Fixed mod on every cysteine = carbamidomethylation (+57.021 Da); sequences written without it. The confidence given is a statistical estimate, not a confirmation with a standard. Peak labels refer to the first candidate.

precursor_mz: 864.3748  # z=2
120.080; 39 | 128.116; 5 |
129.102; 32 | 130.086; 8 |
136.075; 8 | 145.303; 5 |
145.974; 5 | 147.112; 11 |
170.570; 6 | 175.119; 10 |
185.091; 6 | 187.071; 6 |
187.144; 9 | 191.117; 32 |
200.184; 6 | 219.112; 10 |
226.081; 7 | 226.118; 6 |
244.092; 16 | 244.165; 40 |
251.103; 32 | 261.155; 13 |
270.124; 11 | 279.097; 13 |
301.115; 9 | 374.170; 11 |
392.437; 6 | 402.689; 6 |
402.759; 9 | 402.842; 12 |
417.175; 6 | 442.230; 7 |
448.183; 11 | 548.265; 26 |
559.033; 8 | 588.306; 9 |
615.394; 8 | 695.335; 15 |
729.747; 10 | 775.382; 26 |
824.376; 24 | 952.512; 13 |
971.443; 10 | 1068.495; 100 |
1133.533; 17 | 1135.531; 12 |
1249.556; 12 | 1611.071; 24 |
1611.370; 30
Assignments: y1 +K (147.112), y2 +N (261.155), y5 +SAE (548.265), y6 +F (695.335), y7 +E (824.376), y8 +F (971.443), y9 +P (1068.495), b2 +EN (244.092), y1-H2O (129.102), y1-NH3 (130.086), b2-H2O (226.081), internal PFE (374.170), immonium F (120.080)
ID: ENNSNTPFEFSAENK (confidence 0.99)
Chemical formula: C73H106N20O29; Monoisotopic mass: 1726.7435 Da; Intensity explained: 41%; Backbone bonds with an ion: 8 of 14; Protein match: Putative nadh-ubiquinone oxidoreductase 24 kD subunit (G4VK53); Residues: 40-54; Organism: Schistosoma mansoni; Precursor neutral mass: 1726.735 Da; Stretches of unproven order: E1-N2, N3-T6, S11-E13

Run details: The material is from Schistosoma mansoni. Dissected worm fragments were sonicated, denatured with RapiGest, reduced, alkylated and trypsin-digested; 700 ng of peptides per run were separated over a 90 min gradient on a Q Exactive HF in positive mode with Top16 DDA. Protease for the digest: trypsin. Note that the instrument was Q Exactive HF.